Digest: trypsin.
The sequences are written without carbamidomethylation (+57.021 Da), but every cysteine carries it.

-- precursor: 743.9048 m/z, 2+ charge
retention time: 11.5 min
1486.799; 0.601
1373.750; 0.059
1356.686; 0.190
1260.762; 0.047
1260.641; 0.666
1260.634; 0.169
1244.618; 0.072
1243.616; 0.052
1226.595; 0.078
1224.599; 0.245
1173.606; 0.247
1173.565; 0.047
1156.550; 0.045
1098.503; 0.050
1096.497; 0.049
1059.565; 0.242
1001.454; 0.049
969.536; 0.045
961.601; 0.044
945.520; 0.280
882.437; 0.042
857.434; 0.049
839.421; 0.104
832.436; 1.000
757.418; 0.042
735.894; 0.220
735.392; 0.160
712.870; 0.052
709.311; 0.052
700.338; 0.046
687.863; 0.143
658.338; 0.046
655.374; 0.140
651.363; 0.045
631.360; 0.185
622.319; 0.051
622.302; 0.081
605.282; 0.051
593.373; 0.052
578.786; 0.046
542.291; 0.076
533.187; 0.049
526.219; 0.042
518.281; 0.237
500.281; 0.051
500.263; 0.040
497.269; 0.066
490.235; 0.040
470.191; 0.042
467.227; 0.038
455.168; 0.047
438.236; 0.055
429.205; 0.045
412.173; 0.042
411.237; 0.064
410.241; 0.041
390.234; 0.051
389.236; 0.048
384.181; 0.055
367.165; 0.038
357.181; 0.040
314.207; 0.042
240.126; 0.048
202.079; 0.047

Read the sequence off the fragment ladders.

Precursor (2+) at m/z 743.9048: neutral mass 1485.795 Da.

y series, reading in from the C-terminus, initial value water plus a proton (19.018):
y? 389.236: +370.218 = a stretch of undetermined residues
y? 518.281: +129.045 = E
y? 631.360: +113.079 = L/I
y? 832.436: +201.076 = a gap that fits N + S (order open)
y? 945.520: +113.084 = L/I
y? 1059.565: +114.045 = N
y? 1173.606: +114.041 = N
y? 1260.641: +87.035 = S
From the end of the y ladder to the whole peptide (MH+): 226.16 = a mass that would fit L/I + L/I

b series, reading in from the N-terminus, initial value a proton (1.007):
b? 314.207: +313.200 = a stretch of undetermined residues
b? 542.291: +228.084 = a gap that fits M + P, or N + N (order open)
b? 655.374: +113.083 = L/I
b? 969.536: +314.162 = a gap that fits K + W (order open)

That gives [226.16]SNNL[201.076]LE[370.218]; these steps do not settle the rest. L stands for leucine or isoleucine, which have the same mass.

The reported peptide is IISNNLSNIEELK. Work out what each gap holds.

226.16 = II (calculated 226.168)
201.076 = SN (calculated 201.075)
370.218 = ELK (calculated 370.222)
Calculated mass 1485.804 Da; observed 1485.795 Da.

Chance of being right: 99%
Annotation:
* 832.44 = y7
* 1260.64 = y11
* 1486.80 = prec
* 945.52 = y8
* 1173.61 = y10
* 1059.57 = y9
* 518.28 = y4
* 735.89 = prec-NH3++ isotope
* 1356.69 = y12-NH3
* 631.36 = y5
* 735.39 = prec-NH3++
* 655.37 = b6
* 839.42 = b8-NH3
* 542.29 = b5
* 1244.62 = y11-NH3 isotope
* 1243.62 = y11-NH3
* 389.24 = y3
* 578.79 = y10-NH3++
* 969.54 = b9
* 429.21 = internal ISNN
* 314.21 = b3
* 410.24 = b4-H2O
* 500.26 = y4-H2O